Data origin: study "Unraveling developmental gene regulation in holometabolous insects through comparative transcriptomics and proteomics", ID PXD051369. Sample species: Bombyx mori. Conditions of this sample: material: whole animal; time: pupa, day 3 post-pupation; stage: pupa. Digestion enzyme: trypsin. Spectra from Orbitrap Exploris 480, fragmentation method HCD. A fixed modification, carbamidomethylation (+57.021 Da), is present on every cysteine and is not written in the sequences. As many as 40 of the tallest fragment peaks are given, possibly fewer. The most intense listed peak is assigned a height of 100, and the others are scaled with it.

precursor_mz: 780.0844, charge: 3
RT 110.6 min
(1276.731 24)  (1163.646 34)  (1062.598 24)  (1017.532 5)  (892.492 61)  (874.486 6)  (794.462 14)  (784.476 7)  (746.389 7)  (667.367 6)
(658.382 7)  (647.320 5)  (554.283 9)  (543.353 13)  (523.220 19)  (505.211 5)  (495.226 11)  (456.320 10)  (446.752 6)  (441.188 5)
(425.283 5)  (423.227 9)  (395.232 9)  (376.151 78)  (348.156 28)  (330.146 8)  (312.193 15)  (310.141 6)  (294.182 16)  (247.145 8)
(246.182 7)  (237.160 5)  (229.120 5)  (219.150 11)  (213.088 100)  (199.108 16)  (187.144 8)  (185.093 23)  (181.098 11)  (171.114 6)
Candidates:
  (+26)-EGYFVEPTIITGLPHDSPIVK, 90%
PTMs: an acetaldehyde adduct on the N-terminus
Intensity explained: 86%
Backbone bonds with an ion: 12 of 20
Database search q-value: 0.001
Species: Bombyx mori
Fragment matches:
- 246.182: y2 +VK
- 456.320: y4 +PI
- 543.353: y5 +S
- 658.382: y6 +D
- 892.492: y8 +PH
- 446.752: y8++
- 1062.598: y10 +GL
- 1163.646: y11 +T
- 1276.731: y12 +I
- 794.462: y15++ +PTI
- 213.088: b2 +(+26)-EG
- 376.151: b3 +Y
- 523.220: b4 +F
- 874.486: y8-H2O
- 505.211: b4-H2O
- 185.093: a2
- 348.156: a3
- 495.226: a4
- 171.114: int GL
- 181.098: int PT-H2O
- 199.108: int PT
- 219.150: int FV-CO
- 229.120: int VE
- 247.145: int FV
- 294.182: int PTI-H2O
- 312.193: int PTI
- 647.320: int PHDSPI